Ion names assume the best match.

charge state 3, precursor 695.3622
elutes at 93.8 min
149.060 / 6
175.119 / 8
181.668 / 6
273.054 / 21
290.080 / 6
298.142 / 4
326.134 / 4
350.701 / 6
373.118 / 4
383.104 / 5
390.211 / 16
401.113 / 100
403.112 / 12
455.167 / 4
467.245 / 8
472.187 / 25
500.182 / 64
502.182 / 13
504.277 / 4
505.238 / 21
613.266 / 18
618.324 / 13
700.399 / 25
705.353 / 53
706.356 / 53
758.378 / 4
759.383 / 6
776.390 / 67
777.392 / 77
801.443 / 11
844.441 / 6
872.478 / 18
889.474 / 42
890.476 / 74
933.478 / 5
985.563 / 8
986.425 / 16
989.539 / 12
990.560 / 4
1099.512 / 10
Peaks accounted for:
175.119,y1
504.277,y4
700.399,y6
350.701,y6^2
801.443,y7
872.478,y8
985.563,y9
986.425,b10
1099.512,b11
Best candidate: IGVAC[Carbamidomethyl]SDPDAILATPVETVR (strong, 90%)
Mods: carbamidomethylation on C5; Precursor error: +1.3 ppm; Bond coverage: 7 of 19; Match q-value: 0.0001; Neutral mass: 2083.065 Da

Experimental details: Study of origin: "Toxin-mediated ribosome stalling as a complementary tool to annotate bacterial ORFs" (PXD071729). Sample origin: Mycobacterium tuberculosis H37Rv. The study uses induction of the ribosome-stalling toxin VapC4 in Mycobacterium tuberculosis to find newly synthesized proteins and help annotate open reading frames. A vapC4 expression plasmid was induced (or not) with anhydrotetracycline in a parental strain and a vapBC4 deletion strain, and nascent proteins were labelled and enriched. The enzyme used for digestion was trypsin. Acquisition instrument: Orbitrap Eclipse.